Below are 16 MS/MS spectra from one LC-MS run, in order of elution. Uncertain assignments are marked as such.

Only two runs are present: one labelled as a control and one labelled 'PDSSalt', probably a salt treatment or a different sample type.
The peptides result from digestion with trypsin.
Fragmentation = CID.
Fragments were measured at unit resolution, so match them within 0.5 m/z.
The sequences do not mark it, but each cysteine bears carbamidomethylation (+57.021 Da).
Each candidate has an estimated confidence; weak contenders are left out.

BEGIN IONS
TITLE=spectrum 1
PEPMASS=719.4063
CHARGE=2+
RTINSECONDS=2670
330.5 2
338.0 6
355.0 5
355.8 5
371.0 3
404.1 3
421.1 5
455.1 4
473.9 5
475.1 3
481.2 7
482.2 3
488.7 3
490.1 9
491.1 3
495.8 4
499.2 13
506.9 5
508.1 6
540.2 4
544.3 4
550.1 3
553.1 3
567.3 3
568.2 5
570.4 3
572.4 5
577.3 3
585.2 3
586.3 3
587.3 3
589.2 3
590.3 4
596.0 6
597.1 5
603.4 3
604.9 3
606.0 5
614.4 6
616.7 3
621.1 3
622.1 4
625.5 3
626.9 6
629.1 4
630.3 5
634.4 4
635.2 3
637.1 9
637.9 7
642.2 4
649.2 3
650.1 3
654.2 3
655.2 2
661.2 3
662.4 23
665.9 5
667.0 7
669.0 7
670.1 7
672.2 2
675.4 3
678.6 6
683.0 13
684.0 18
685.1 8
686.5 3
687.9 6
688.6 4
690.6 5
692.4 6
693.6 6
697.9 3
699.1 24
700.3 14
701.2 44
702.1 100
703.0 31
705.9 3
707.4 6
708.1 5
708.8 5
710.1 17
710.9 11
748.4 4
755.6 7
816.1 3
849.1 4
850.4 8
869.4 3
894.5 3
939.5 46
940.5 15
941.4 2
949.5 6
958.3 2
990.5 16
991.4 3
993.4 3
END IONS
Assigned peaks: 544.3 [y5], 939.5 [y9], 499.2 [b5], 894.5 [b9], 481.2 [b5-18], 710.1 [parent-18^2], 940.5 [y9+i]
Possible peptides:
1. VANTLPANIPNSVK (confidence 90%)

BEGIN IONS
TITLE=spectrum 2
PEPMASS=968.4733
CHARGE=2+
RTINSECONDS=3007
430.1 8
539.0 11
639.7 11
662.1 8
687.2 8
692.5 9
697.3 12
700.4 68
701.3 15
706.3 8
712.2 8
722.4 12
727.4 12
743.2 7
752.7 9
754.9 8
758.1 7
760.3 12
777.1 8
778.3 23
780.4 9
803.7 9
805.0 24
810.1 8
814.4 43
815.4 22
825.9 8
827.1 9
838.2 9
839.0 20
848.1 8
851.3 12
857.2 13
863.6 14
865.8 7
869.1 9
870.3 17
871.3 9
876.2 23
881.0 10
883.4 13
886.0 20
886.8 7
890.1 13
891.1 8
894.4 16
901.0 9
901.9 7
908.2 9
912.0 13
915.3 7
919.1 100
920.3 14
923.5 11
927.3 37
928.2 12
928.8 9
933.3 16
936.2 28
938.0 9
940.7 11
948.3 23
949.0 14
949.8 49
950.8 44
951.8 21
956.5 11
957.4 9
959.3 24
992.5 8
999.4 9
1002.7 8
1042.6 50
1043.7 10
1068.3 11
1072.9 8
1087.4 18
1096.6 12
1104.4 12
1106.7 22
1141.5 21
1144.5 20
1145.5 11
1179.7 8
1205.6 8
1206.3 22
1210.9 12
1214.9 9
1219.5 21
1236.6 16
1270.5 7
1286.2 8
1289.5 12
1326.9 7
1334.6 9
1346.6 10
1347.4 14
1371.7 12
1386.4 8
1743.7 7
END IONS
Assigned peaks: 700.4 [y8], 814.4 [y9], 927.3 [y10], 1042.6 [y11], 1141.5 [y12], 1270.5 [y13], 1371.7 [y14], 743.2 [y15^2], 894.4 [b8], 1236.6 [b11], 778.3 [b7-17], 992.5 [b9-17], 1104.4 [b10-18], 1219.5 [b11-17], 1743.7 [b18-18], 959.3 [parent-18^2], 701.3 [y8+i], 815.4 [y9+i], 928.2 [y10+i], 1043.7 [y11+i]
Possible peptides:
1. SVTYNTEVDLNPAGAAGTR (confidence 90%)

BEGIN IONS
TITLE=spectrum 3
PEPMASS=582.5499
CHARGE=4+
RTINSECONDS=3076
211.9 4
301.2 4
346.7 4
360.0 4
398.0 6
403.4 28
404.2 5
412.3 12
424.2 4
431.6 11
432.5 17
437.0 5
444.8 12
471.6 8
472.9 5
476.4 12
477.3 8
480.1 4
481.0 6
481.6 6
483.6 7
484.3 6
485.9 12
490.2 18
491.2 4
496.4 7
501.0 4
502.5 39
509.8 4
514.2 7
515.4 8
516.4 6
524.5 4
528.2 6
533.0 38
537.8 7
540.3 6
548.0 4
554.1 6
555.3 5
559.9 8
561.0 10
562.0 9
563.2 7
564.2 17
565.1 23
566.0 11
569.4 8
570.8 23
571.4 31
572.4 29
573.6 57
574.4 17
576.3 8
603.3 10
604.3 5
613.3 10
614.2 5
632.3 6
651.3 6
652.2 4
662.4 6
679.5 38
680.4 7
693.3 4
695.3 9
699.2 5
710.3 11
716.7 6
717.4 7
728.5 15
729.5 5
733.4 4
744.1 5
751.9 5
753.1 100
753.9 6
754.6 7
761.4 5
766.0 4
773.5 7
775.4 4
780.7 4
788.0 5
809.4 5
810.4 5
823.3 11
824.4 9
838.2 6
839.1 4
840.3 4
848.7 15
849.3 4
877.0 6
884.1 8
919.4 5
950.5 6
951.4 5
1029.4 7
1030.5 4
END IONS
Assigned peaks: 490.2 [y4], 632.3 [y6], 761.4 [y7], 431.6 [y8^2], 679.5 [y13^2], 753.1 [y14^2], 502.5 [y14^3], 710.3 [b7], 823.3 [b8], 412.3 [b8^2], 485.9 [b9^2], 570.8 [b11^2], 848.7 [b16^2], 613.3 [b18^3], 491.2 [y4+i]
Possible peptides:
1. NVHSNTGIFGIHTSTEAAFVPK (confidence 99%)

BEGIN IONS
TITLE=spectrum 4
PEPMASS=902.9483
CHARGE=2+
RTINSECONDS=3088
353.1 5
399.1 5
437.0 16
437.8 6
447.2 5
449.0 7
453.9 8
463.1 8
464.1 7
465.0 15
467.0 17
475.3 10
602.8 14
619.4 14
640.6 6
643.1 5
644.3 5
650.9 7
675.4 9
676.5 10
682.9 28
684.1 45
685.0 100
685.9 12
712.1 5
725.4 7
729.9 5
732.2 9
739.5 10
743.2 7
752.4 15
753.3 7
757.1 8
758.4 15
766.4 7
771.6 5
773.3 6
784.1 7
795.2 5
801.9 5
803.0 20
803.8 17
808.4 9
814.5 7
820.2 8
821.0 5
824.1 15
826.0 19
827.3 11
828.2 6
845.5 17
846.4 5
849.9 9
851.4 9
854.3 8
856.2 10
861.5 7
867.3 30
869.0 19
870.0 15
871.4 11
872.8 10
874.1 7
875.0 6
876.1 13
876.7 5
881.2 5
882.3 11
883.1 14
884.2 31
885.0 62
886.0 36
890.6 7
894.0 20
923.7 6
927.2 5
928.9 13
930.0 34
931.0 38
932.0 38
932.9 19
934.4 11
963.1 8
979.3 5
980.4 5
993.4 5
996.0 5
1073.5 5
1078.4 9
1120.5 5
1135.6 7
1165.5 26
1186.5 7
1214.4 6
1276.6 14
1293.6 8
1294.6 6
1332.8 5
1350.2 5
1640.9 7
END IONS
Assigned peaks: 475.3 [y4], 619.4 [y6], 934.4 [y9], 1078.4 [y11], 1165.5 [y12], 1293.6 [y13], 399.1 [b4], 871.4 [b9], 1073.5 [b11], 1186.5 [b12], 1276.6 [y13-17], 766.4 [b8-18], 854.3 [b9-17], 1640.9 [b17-18], 732.2 [y7 or y15^2], 894.0 [parent-18^2], 1294.6 [y13+i]
Possible peptides:
1. ILDGLQSGSDSLGSDNVK (confidence 90%)

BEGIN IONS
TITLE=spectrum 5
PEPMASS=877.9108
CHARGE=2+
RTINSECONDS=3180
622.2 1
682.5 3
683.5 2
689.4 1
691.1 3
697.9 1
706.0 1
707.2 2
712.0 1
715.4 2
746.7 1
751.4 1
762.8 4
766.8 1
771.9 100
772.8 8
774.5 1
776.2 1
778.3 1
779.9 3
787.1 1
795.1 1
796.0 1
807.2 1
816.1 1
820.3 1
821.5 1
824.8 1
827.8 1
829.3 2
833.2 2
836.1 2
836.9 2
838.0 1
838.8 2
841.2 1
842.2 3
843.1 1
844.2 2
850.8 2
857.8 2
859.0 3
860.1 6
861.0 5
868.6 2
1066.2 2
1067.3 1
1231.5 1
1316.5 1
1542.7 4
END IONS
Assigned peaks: 1542.7 [y13], 771.9 [y13^2], 762.8 [y13-18^2]
Possible peptides:
1. LVPEYSSLDEDSICK (confidence 99%)

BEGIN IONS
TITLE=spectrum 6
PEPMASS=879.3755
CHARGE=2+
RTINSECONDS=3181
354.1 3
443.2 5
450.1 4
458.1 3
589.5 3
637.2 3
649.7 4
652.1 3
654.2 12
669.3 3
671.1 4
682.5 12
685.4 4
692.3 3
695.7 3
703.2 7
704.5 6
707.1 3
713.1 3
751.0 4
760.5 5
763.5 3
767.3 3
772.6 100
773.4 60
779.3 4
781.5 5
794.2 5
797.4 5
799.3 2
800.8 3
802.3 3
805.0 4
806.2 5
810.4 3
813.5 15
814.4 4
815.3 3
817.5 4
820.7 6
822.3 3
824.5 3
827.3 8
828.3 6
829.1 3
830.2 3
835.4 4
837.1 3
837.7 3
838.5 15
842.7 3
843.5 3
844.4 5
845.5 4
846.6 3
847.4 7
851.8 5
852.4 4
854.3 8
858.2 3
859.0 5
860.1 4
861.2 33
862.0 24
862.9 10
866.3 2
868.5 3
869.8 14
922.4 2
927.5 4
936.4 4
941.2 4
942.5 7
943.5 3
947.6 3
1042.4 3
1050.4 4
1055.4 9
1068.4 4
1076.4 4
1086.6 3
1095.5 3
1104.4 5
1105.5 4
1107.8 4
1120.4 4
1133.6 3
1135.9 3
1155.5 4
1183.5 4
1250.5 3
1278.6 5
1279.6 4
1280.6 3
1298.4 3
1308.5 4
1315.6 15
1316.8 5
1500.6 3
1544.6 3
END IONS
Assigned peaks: 654.2 [y6], 767.3 [y7], 854.3 [y8], 1055.4 [y11], 1315.6 [y13], 1500.6 [y16], 443.2 [b6], 703.2 [b8], 817.5 [b10], 1308.5 [b15], 637.2 [y6-17], 354.1 [b5-18], 799.3 [b10-18], 1086.6 [b13-18]
Possible peptides:
1. DAAGGAPYGGSSIGM[Oxidation]GPYN (confidence 90%)

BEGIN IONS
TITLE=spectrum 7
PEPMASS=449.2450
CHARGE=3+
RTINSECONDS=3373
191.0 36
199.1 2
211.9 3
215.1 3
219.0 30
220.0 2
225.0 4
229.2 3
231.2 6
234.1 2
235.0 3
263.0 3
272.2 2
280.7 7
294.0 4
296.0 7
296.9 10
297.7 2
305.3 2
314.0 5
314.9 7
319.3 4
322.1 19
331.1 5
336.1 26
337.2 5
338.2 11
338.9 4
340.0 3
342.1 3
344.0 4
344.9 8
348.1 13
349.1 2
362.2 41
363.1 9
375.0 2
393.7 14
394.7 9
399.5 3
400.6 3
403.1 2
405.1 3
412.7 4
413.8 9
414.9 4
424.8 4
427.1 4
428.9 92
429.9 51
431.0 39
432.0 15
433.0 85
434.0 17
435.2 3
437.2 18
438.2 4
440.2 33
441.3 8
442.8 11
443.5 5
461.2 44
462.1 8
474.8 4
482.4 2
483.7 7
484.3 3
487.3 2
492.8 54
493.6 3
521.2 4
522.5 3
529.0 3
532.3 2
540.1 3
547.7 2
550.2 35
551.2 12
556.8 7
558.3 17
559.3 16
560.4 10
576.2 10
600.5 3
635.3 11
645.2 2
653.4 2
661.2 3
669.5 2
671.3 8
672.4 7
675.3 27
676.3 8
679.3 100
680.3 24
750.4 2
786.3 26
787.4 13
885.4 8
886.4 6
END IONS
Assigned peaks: 234.1 [y2], 362.2 [y4], 461.2 [y5], 280.7 [y6^2], 675.3 [y7], 338.2 [y7^2], 558.3 [b5], 671.3 [b6], 336.1 [b6^2], 786.3 [b7], 393.7 [b7^2], 885.4 [b8], 492.8 [b9^2], 427.1 [b4-18], 363.1 [y4+i], 462.1 [y5+i], 676.3 [y7+i], 787.4 [b7+i]
Possible peptides:
1. VESEILDVVGASK (confidence 99%)

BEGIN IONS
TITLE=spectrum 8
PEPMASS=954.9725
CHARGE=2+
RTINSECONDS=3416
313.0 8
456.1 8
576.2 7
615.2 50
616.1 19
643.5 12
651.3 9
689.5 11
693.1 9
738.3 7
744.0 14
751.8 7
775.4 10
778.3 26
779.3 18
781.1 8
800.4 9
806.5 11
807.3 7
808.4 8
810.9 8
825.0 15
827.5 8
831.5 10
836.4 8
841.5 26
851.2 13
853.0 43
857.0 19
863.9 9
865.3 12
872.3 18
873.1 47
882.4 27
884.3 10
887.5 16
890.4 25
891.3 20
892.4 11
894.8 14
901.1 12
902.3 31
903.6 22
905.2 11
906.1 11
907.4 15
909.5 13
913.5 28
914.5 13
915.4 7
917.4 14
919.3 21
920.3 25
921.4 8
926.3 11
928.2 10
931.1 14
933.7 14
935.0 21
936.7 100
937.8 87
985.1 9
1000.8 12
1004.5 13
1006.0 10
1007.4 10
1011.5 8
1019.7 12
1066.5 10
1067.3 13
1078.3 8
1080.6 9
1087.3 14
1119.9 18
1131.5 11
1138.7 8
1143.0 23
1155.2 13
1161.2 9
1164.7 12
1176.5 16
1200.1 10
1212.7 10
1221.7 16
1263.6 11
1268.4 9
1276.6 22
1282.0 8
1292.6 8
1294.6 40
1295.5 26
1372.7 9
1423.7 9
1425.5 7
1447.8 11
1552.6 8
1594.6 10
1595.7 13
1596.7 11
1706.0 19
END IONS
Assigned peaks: 615.2 [y6], 778.3 [y7], 1004.5 [y9], 1176.5 [y11], 1263.6 [y12], 1423.7 [y13], 905.2 [b9], 1131.5 [b11], 1294.6 [b12], 1276.6 [b12-18], 616.1 [y6+i], 1295.5 [b12+i]
Possible peptides:
1. VESGLCSGDILYPQSVGK (confidence 99%)

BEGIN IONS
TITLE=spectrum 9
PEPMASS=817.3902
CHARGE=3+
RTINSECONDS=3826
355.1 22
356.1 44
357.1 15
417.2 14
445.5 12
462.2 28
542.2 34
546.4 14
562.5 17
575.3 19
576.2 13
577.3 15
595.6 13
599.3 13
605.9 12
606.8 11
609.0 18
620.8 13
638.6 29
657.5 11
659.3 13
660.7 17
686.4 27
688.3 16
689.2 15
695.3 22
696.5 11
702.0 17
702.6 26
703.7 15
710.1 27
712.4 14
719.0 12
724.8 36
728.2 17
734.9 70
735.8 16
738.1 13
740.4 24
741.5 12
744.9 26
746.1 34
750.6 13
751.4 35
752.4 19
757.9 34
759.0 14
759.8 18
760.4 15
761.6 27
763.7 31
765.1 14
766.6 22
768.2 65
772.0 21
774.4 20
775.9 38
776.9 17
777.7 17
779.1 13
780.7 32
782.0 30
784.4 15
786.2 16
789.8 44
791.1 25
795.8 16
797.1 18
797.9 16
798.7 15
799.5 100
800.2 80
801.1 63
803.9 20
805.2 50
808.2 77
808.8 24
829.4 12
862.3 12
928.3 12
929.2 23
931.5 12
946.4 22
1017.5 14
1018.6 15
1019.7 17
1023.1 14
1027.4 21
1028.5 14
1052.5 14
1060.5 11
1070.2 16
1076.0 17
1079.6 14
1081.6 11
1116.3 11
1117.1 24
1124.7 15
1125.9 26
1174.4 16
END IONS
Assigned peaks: 946.4 [y10], 1060.5 [y11], 712.4 [y14^2], 1018.6 [y20^2], 1076.0 [y21^2], 599.3 [b6], 829.4 [b8], 1027.4 [b10], 1023.1 [b20^2], 1028.5 [b10+i]
Possible peptides:
1. SIVDPSTEVVFSENPDSAAVDSGK (confidence 90%)

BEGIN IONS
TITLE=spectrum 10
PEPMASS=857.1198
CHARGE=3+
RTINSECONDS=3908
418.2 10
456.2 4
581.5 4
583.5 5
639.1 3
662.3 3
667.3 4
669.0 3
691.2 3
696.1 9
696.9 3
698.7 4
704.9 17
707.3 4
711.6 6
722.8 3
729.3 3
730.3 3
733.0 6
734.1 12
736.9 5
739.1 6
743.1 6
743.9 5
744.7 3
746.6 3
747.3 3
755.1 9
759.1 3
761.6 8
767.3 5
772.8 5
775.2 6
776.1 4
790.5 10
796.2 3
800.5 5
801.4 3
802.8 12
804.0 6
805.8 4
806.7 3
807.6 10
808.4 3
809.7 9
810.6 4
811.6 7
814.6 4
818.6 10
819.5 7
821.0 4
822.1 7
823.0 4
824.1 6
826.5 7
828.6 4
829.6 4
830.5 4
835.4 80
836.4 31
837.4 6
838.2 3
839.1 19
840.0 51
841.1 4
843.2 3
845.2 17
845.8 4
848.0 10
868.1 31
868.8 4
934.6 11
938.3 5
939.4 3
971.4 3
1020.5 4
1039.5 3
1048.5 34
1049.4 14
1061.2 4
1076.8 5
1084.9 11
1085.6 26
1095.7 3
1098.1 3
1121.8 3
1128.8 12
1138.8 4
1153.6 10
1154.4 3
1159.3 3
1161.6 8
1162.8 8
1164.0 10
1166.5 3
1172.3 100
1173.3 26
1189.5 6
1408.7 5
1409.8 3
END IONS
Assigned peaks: 667.3 [y5], 835.4 [y7], 418.2 [y7^2], 934.6 [y8], 1048.5 [y9], 1161.6 [y10], 1084.9 [y20^2], 1128.8 [y21^2], 1172.3 [y22^2], 1408.7 [b14], 704.9 [b14^2], 761.6 [b15^2], 818.6 [b16^2], 868.1 [b17^2], 696.1 [b14-18^2], 836.4 [y7+i], 1049.4 [y9+i], 1409.8 [b14+i]
Possible peptides:
1. IISSPLTMASHGNVLNVPAYETVR (confidence 50%)
2. IISSPLTMASHGNVINVPAYETVR (confidence 50%)

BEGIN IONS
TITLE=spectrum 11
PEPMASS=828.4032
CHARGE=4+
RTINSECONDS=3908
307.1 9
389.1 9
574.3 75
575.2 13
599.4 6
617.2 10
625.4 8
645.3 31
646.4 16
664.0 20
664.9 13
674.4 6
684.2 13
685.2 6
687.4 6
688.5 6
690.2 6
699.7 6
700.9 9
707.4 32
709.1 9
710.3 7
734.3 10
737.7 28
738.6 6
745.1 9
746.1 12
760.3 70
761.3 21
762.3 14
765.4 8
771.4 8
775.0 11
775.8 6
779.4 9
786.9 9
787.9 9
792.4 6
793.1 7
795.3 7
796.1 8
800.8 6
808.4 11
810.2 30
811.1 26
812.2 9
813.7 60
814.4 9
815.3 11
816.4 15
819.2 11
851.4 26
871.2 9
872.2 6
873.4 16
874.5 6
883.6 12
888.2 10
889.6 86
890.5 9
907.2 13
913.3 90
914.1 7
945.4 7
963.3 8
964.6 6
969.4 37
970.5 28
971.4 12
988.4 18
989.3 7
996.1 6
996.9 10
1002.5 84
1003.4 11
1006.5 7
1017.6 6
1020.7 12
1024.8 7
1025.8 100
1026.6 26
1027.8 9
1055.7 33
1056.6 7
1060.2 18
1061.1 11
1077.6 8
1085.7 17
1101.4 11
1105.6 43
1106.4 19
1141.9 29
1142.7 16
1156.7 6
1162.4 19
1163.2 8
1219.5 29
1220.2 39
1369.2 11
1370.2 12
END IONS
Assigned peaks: 307.1 [y2], 574.3 [y5], 645.3 [y6], 760.3 [y7], 873.4 [y8], 988.4 [y9], 1101.4 [y10], 1025.8 [b19^2], 1105.6 [b20^2], 1162.4 [b21^2], 1219.5 [b22^2], 813.7 [b22^3], 889.6 [b24^3], 1369.2 [b25^2], 913.3 [b25^3], 1002.5 [b28^3], 1055.7 [b29^3], 389.1 [y3-17], 969.4 [b18^2 or b27^3], 575.2 [y5+i], 646.4 [y6+i], 761.3 [y7+i], 874.5 [y8+i], 989.3 [y9+i]
Possible peptides:
1. IAACEGDKNPALGHPIEYICLDLDAPAVCK (confidence 90%)

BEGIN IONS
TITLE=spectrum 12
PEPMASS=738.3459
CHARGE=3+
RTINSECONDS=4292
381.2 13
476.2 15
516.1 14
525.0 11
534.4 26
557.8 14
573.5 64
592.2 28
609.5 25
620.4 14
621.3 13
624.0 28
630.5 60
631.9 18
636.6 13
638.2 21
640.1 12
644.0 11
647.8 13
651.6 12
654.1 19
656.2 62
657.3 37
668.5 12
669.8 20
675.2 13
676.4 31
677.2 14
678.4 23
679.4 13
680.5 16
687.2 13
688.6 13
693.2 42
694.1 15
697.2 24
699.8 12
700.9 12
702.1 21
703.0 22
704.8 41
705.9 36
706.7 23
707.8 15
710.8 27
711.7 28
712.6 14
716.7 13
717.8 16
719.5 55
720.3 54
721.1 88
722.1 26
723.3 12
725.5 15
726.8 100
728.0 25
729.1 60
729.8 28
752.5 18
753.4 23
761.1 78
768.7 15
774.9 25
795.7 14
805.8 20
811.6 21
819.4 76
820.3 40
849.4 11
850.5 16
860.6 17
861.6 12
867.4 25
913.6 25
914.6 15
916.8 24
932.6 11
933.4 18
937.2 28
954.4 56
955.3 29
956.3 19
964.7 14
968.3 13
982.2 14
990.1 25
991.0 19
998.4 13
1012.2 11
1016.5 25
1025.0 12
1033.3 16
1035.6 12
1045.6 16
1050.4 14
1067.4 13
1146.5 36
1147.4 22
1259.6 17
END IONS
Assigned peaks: 381.2 [y3], 753.4 [y7], 867.4 [y8], 954.4 [y9], 1067.4 [y10], 534.4 [y10^2], 647.8 [y12^2], 761.1 [y14^2], 811.6 [y15^2], 592.2 [b5], 693.2 [b6], 1033.3 [b9], 1146.5 [b10], 573.5 [b10^2], 1259.6 [b11], 630.5 [b11^2], 675.2 [b6-18], 1050.4 [y19^2 or y10-17], 694.1 [b6+i], 955.3 [y9+i], 1147.4 [b10+i]
Possible peptides:
1. ISEFDTPENLLSNEDGAFSK (confidence 99%)

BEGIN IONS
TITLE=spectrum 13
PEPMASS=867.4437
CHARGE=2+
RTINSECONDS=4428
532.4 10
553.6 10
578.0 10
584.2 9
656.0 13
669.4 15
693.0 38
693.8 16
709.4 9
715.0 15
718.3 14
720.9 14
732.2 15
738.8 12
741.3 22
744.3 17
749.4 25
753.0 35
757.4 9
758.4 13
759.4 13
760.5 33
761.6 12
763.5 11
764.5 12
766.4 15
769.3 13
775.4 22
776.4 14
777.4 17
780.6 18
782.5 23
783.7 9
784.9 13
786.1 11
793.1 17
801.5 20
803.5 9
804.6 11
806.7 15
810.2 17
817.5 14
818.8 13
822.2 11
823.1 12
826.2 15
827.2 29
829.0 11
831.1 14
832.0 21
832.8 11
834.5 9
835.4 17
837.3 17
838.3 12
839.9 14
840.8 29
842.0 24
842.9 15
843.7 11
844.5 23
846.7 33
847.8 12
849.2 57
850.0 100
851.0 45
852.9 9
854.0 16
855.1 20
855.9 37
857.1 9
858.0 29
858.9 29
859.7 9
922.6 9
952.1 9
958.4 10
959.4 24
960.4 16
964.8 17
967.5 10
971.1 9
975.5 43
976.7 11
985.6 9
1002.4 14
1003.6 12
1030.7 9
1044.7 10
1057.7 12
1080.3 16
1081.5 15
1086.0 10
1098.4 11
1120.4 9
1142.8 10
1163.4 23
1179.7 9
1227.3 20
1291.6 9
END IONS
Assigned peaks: 749.4 [y6], 959.4 [y8], 1163.4 [y10], 1291.6 [y12], 760.5 [y14^2], 775.4 [b8], 985.6 [b10], 1098.4 [b11], 776.4 [b8+i], 960.4 [y8+i]
Possible peptides:
1. TILDGAGM[Oxidation]PLLTMQEK (confidence 90%)

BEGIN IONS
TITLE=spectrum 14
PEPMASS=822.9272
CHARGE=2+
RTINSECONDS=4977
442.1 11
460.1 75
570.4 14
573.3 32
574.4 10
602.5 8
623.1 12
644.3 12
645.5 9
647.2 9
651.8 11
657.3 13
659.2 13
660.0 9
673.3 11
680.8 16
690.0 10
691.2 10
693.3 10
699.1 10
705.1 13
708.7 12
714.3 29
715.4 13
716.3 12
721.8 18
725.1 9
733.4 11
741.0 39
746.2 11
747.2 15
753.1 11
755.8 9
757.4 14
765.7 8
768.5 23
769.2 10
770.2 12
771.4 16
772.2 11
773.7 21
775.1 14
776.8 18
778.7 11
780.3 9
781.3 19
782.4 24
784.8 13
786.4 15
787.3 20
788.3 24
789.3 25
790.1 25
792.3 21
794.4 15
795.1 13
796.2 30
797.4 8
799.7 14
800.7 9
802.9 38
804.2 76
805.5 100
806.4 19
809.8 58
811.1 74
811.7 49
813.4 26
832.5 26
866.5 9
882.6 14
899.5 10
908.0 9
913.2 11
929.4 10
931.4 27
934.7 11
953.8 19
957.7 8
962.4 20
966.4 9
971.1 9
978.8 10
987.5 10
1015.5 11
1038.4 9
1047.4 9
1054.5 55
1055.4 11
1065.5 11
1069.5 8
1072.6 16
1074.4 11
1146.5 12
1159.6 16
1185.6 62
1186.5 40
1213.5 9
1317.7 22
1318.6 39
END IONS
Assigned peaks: 460.1 [y4], 573.3 [y5], 644.3 [y6], 832.5 [y8], 931.4 [y9], 714.3 [b6], 813.4 [b7], 1072.6 [b10], 1185.6 [b11], 1054.5 [b10-18], 574.4 [y5+i], 715.4 [b6+i], 1055.4 [b10-18+i], 1186.5 [b11+i]
Possible peptides:
1. [Gln->pyro-Glu]-QFIDQVVSTALPESK (confidence 90%)

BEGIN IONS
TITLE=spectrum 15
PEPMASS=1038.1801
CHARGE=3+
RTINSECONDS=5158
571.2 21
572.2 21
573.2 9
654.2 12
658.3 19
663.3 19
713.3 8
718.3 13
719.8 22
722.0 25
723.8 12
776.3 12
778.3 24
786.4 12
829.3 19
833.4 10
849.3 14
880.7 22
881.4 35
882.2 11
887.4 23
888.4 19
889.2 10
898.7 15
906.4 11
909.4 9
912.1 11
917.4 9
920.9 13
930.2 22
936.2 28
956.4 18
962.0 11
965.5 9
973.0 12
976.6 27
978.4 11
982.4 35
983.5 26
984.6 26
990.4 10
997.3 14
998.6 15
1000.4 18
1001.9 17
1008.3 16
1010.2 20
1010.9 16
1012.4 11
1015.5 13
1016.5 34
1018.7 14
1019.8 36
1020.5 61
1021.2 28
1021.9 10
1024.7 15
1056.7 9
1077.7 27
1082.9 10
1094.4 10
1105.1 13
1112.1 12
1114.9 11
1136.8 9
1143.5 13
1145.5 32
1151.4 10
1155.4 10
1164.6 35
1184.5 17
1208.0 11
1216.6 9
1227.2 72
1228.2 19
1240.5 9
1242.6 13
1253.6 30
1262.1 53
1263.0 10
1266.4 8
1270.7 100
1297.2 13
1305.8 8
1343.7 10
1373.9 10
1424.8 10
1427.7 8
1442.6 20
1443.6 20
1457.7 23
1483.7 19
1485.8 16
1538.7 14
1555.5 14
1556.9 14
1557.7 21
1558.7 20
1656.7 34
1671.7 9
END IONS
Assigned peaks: 718.3 [y6], 881.4 [y7], 982.4 [y8], 1145.5 [y9], 1216.6 [y10], 1442.6 [y12], 722.0 [y12^2], 1557.7 [y13], 1656.7 [y14], 829.3 [y14^2], 1164.6 [y20^2], 1262.1 [y22^2], 786.4 [b7], 887.4 [b8], 1015.5 [b9], 1143.5 [b10], 1242.6 [b11], 1343.7 [b12], 778.3 [b14^2], 984.6 [b18^2], 1483.7 [b26^2], 983.5 [y8+i], 1443.6 [y12+i], 1558.7 [y13+i]
Possible peptides:
1. VFDIDPVTQQVTIVDPEAYTYDDEVIK (confidence 99%)

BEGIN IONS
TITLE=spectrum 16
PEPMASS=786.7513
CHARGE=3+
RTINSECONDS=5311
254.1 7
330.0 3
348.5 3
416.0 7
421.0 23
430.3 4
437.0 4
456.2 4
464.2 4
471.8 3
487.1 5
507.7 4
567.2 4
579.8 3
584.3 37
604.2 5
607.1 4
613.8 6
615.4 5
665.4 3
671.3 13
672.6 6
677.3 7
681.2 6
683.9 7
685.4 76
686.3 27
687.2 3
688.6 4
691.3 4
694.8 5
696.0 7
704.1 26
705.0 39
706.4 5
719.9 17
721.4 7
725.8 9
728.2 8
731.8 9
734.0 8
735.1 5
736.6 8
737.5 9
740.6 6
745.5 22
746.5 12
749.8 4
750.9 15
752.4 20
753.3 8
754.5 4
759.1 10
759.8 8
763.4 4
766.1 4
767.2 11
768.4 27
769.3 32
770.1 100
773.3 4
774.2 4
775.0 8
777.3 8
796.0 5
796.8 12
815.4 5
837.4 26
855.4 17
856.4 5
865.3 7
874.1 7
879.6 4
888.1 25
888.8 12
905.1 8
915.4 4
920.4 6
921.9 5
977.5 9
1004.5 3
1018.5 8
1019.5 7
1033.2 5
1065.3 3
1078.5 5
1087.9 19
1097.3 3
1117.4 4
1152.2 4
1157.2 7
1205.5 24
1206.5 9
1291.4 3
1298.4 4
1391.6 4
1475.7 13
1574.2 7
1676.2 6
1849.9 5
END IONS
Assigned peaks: 487.1 [y4], 584.3 [y5], 685.4 [y6], 613.8 [y11^2], 671.3 [y12^2], 752.4 [y13^2], 1087.9 [y19^2], 855.4 [b8], 1018.5 [b9], 1475.7 [b13], 888.1 [b16^2], 254.1 [a3], 837.4 [b15^2 or b8-18], 686.3 [y6+i], 856.4 [b8+i]
Possible peptides:
1. AIPSIMEIYNLDDVVTPAQLR (confidence 90%)